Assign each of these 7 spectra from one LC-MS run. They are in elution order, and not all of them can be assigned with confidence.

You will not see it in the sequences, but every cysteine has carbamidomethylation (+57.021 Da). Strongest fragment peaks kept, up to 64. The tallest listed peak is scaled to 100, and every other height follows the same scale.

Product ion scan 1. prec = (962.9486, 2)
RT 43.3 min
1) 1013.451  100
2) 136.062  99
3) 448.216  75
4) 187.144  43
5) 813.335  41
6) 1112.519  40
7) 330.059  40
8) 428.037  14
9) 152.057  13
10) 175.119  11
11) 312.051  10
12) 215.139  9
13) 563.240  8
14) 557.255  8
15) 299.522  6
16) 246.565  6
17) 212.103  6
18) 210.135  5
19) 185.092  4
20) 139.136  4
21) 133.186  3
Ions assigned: 175.119 y1 +R | 448.216 y4 +GTD | 563.240 y5 +D | 813.335 y7 +SY | 1013.451 y9 +SL | 1112.519 y10 +V | 215.139 b2 +TI | 187.144 a2 | 185.092 internal SP | 212.103 internal PN
Interpretation: TISPNGNEVSLSYDGTDR [90%]
Theoretical neutral mass: 1923.8810 Da; Stretches of unproven order: T1-I2, S3-E8, S10-L11, S12-Y13, G15-D17

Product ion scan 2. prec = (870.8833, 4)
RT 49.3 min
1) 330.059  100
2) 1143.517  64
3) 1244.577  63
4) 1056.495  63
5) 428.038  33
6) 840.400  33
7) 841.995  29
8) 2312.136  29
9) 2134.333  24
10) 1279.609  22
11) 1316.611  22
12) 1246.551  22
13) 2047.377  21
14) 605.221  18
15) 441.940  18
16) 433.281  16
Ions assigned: 433.281 y4 | 1056.495 y9 | 1143.517 y10 +S | 1244.577 y11 +T
Interpretation: STYDSNGNYVTKEEDELGYATSTDYDETGKK [60%]; something else [40%]

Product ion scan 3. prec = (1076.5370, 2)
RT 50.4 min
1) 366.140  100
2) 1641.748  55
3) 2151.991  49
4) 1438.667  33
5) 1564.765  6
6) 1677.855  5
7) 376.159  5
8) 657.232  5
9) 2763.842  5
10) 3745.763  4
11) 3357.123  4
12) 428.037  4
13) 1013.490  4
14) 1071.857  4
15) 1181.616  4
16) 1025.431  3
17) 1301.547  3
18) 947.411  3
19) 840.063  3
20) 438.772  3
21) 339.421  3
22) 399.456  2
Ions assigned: 1564.765 y15 | 1677.855 y16 +L | 376.159 b3 +FNN
Interpretation: FNNVLTSNGAEITGTKDWGK [60%]; something else [40%]

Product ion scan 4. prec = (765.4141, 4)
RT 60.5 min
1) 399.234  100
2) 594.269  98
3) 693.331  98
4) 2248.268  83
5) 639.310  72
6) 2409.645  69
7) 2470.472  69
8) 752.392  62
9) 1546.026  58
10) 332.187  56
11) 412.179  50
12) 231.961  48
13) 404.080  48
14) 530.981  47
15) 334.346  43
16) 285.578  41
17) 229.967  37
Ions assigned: 639.310 y7 | 752.392 y8 +I | 693.331 b7
Interpretation: HGDVNAVQNVSLSIKKGEIFGIIGYSGAGK [60%]; something else [40%]

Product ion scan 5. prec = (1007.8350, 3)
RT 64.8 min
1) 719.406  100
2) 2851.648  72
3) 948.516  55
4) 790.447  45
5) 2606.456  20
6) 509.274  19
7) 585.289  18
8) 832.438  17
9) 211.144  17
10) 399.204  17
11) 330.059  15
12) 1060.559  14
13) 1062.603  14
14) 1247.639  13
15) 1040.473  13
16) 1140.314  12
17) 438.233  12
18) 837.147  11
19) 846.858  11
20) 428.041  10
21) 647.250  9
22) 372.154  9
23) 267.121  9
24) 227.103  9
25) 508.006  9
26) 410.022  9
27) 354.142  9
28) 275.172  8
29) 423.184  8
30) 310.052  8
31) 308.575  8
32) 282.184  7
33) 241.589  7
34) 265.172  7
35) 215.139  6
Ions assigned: 275.172 y2 +QK | 438.233 y3 +Y | 509.274 y4 +A | 719.406 y6 +PL | 790.447 y7 +A | 948.516 y9 +SA | 1040.473 b10 | 211.144 internal PL | 282.184 internal APL
Interpretation: QMYSTASTAVIVGGSSYADAISAAPLAYQK [90%]
Theoretical neutral mass: 3020.4801 Da; Stretches of unproven order: Q1-V10, I11-I21, S22-A23, P25-L26, Q29-K30

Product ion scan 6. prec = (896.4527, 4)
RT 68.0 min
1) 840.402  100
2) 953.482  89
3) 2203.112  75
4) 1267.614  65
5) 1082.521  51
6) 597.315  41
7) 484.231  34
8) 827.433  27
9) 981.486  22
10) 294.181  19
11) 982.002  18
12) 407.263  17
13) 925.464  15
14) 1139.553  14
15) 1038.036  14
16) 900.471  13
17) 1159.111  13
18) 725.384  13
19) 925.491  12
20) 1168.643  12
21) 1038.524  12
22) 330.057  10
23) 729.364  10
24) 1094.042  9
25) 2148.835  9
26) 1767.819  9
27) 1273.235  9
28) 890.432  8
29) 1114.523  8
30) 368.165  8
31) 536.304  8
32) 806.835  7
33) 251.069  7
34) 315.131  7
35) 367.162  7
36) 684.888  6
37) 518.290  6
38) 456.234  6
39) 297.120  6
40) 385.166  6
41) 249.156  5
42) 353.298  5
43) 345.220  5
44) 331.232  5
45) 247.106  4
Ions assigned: 294.181 y2 +FK | 407.263 y3 +I | 536.304 y4 +E | 827.433 y6 +QY | 1114.523 y9 +GDD | 981.486 y16 2+ | 1038.036 y17 2+ +I | 2203.112 y18 +Q | 484.231 b5 | 597.315 b6 +L | 725.384 b7 +Q | 840.402 b8 +D | 953.482 b9 +L | 1082.521 b10 +E | 1139.553 b11 +G | 1267.614 b12 +Q | 518.290 y4-H2O | 456.234 a5 | 925.491 a9 | 297.120 internal EGQ-H2O | 315.131 internal EGQ
Interpretation: AGFAHLQDLEGQIQIYVRKDSVGDDQYEIFK [99%]
Theoretical neutral mass: 3581.7791 Da; Stretches of unproven order: A1-H5, Y16-V22, G23-D25, Q26-Y27, F30-K31

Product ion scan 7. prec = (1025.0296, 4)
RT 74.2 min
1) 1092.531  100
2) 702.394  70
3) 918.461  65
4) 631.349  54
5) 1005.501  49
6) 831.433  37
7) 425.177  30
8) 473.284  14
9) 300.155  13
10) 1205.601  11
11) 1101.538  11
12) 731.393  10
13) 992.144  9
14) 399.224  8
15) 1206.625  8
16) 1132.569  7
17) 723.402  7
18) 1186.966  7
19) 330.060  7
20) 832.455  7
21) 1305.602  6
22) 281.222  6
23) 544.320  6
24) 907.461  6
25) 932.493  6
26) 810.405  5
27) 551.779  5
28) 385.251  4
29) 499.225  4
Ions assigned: 473.284 y4 | 544.320 y5 +A | 631.349 y6 +S | 702.394 y7 +A | 831.433 y8 +E | 918.461 y9 +S | 1005.501 y10 +S | 1092.531 y11 +S | 1205.601 y12 +L | 399.224 b4 | 1132.569 b31 3+ | 723.402 b8-H2O | 300.155 internal LEG
Interpretation: VLEGLGATWEEVSLPHSKYALATYYLLSSSEASANLAR [90%]
Theoretical neutral mass: 4096.0793 Da; Stretches of unproven order: V1-G4, L5-L26, N35-R38

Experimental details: Sample details: organism: Bacillus sp. Digested with trypsin.